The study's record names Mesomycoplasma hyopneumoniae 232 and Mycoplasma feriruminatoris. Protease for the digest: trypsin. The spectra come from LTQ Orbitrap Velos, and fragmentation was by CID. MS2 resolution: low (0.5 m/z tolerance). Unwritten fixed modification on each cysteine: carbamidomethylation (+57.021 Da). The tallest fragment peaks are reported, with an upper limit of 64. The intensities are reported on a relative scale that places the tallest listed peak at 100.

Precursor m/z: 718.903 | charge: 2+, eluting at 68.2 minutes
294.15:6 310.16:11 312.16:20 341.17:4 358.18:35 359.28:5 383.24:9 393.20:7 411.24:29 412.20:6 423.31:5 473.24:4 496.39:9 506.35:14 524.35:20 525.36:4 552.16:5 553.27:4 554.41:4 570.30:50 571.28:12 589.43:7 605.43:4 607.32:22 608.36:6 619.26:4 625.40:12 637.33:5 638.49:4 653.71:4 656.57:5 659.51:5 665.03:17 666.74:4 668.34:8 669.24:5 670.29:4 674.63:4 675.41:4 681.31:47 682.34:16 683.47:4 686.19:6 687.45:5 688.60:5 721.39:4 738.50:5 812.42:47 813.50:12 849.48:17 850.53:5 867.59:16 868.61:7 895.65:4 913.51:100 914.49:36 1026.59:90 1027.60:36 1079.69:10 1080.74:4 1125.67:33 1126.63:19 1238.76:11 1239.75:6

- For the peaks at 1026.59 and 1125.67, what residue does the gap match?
  Gap 99.08: valine (V), residue mass 99.07.

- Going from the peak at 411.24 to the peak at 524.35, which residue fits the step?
  They sit 113.11 apart, and that matches leucine or isoleucine (L/I) (residue mass 113.08).

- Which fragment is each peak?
  m/z 358.18: y3
m/z 473.24: y4
m/z 570.30: y5
m/z 812.42: y7
m/z 913.51: y8
m/z 1026.59: y9
m/z 1125.67: y10
m/z 1238.76: y11
m/z 668.34: y12^2+
m/z 312.16: b3
m/z 411.24: b4
m/z 524.35: b5
m/z 625.40: b6
m/z 738.50: b7
m/z 867.59: b8
m/z 1079.69: b10
m/z 294.15: b3-H2O
m/z 393.20: b4-H2O
m/z 506.35: b5-H2O
m/z 607.32: b6-H2O
m/z 849.48: b8-H2O
m/z 383.24: a4
m/z 496.39: a5
m/z 359.28: y3 iso1
m/z 412.20: b4 iso1
m/z 525.36: b5 iso1
m/z 571.28: y5 iso1
m/z 608.36: b6-H2O iso1
m/z 813.50: y7 iso1
m/z 850.53: b8-H2O iso1
m/z 868.61: b8 iso1
m/z 914.49: y8 iso1
m/z 1027.60: y9 iso1
m/z 1080.74: b10 iso1
m/z 1126.63: y10 iso1
m/z 1239.75: y11 iso1

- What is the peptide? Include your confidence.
  - TPIVITIEPDPNK (99%)

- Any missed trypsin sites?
  Zero.

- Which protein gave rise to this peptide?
  DUF1410 domain-containing protein (mhp447, Q600K8, Mesomycoplasma hyopneumoniae), residues 2963 to 2975.

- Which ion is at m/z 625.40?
  m/z 625.40 is labelled b6, which refers to the first 6 residues (TPIVIT), charge 1+.